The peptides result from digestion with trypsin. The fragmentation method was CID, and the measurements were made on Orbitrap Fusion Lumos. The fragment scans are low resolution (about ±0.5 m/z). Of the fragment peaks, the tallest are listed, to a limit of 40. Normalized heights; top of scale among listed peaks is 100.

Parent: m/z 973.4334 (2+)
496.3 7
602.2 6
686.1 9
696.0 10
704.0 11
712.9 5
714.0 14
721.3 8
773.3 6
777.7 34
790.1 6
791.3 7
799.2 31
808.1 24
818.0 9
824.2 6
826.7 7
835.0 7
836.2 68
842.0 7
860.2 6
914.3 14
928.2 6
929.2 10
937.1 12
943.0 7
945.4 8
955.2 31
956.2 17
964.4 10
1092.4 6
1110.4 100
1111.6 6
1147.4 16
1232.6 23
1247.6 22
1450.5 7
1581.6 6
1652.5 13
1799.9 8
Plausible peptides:
- LYDGSYHPVDSSEMAFK (near certain)
Modified residues: none | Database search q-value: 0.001 | Observed mass: 1944.852 Da | Specificity: one end was not made by the enzyme
Marked peaks: [(496.3, "y4"), (799.2, "y7"), (914.3, "y8"), (1110.4, "y10"), (1247.6, "y11"), (777.7, "y14++"), (836.2, "b7"), (1147.4, "b10"), (1450.5, "b13"), (1581.6, "b14"), (791.3, "b14++"), (1652.5, "b15"), (1799.9, "b16"), (1092.4, "y10-H2O"), (808.1, "a7"), (818.0, "b7-H2O or b15-H2O++"), (964.4, "prec-H2O++"), (1111.6, "y10 13C")]